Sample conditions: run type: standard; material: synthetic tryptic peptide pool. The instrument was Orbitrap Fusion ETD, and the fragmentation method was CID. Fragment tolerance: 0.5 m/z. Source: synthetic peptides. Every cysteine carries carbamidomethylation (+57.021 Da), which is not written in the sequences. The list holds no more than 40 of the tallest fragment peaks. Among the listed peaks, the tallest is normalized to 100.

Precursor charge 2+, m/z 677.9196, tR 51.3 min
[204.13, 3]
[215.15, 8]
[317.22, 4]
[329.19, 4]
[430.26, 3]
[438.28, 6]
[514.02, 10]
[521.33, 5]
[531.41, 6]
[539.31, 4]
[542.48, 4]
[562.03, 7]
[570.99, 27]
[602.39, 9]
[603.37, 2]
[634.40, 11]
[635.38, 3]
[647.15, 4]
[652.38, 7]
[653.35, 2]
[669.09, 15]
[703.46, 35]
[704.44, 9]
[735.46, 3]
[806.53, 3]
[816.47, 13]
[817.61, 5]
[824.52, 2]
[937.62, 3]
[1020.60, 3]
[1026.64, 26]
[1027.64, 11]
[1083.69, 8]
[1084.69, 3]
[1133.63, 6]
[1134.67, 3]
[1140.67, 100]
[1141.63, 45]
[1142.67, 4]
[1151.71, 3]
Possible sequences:
#1 TIGGPLLTATLLGK 99%
Formula: C62H111N15O18
Precursor mass error: +1.1 ppm
Matched intensity: 94%
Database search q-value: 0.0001
Neutral mass: 1353.825 Da
Stretches of unproven order: T1-I2, P5-L6, G13-K14
Fragment ions:
204.13  y2
215.15  b2
317.22  y3
329.19  b4
430.26  y4
514.02  y10²⁺
521.33  b6-H2O
531.41  y5
539.31  b6
542.48  y11²⁺
570.99  y12²⁺
602.39  y6
603.37  y6 13C
634.40  b7-H2O
635.38  b7-H2O 13C
652.38  b7
653.35  b7 13C
669.09  precursor-H2O²⁺
703.46  y7
704.44  y7 13C
735.46  b8-H2O
806.53  b9-H2O
816.47  y8
817.61  y8 13C
824.52  b9
1020.60  b11-H2O
1026.64  y10
1027.64  y10 13C
1083.69  y11
1084.69  y11 13C
1133.63  b12-H2O
1134.67  b12-H2O 13C
1140.67  y12
1141.63  y12 13C
1151.71  b12